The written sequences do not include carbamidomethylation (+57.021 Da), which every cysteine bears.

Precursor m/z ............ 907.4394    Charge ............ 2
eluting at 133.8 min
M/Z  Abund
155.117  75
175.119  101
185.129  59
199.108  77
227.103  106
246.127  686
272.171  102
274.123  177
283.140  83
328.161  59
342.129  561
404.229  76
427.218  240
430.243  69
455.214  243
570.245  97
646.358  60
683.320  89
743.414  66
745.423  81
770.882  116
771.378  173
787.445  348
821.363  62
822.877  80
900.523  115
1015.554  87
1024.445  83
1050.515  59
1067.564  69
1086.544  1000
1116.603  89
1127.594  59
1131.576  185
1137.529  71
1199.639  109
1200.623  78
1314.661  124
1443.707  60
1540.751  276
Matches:
- CLPEDIPEDVEIWAK: very high, 99%
PTMs: only the fixed ones; Calculated mass: 1812.8604 Da; Precursor error: +2.1 ppm; Bonds covered: 8 of 14; Protein: Cysteine synthase (cysM, O67507); Species: Aquifex aeolicus; Measured neutral mass: 1812.864 Da; Residues the ladder does not order: C1-L2, P7-D9, E11-I12, W13-K15
Peak annotations: 1086.544 is y9, 246.127 is a2, 342.129 is internal PED, 1540.751 is y13, 455.214 is internal LPED, 274.123 is b2, 771.378 is y13 2+ iso1, 1314.661 is y11, 770.882 is y13 2+, 1199.639 is y10, 227.103 is internal PE, 570.245 is internal PEDVE, 745.423 is y6, 199.108 is internal PE-CO, 404.229 is y3, 1443.707 is y12, 646.358 is y5

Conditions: The sample comes from Aquifex aeolicus. Recorded for this sample: strain: VF5; material: cells; medium: SME mineral medium with H2/CO2 and thiosulfate; time: late exponential phase; extract: soluble fraction. The digestion used trypsin. Mass spectrometer Q Exactive, fragmentation HCD.